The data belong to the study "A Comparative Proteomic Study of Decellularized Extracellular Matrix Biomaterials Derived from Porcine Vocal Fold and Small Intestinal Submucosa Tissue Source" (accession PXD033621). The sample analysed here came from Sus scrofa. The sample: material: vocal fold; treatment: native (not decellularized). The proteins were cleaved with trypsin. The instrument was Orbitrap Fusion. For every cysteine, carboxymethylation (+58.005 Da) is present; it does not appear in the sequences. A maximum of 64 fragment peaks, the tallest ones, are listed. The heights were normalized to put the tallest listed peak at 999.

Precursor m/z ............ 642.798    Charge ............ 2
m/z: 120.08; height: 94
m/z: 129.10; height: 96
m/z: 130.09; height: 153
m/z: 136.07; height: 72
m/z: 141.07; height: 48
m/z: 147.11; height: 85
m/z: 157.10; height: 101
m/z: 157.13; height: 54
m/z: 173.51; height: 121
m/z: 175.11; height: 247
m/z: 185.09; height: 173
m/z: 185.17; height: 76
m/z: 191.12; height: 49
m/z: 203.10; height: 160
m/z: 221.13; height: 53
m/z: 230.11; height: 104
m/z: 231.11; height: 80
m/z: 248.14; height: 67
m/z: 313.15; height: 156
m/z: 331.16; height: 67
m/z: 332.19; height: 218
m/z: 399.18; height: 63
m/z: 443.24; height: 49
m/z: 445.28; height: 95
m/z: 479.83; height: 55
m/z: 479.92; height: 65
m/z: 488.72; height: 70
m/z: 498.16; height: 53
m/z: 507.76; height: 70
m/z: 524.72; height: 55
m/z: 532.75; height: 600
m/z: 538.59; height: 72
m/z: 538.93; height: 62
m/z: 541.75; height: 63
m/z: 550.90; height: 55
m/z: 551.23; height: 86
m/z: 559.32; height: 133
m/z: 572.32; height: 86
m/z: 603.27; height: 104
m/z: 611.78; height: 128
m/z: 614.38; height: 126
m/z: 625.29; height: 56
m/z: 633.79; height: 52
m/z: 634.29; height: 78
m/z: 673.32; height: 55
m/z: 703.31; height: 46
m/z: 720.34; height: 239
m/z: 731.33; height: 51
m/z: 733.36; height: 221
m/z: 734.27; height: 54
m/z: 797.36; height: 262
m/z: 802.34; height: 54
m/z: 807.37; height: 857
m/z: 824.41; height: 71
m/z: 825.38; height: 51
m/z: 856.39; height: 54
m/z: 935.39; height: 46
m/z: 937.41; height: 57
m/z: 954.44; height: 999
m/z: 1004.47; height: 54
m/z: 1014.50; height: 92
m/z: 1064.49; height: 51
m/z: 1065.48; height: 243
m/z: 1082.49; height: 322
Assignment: TTQFSCNLGQK - 0.99
Chemical formula: C53H85N15O20S
Cleavages seen: 8 of 10
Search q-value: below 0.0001
Neutral mass: 1283.581 Da
Order taken from the database: G9-Q10
Fragment matches: [(120.08, "immonium F"), (129.10, "y1-18"), (130.09, "y1-17"), (147.11, "y1"), (175.11, "a2"), (185.09, "b2-18"), (203.10, "b2"), (230.11, "int. TQ"), (313.15, "b3-18"), (331.16, "b3"), (332.19, "y3"), (445.28, "y4"), (532.75, "y9-18(2+)"), (541.75, "y9(2+)"), (559.32, "y5"), (633.79, "precursor-18(2+)"), (634.29, "precursor-18(2+) iso1"), (703.31, "y6-17"), (720.34, "y6"), (807.37, "y7"), (935.39, "b8-18"), (937.41, "y8-17"), (954.44, "y8"), (1064.49, "y9-18"), (1065.48, "y9-17"), (1082.49, "y9")]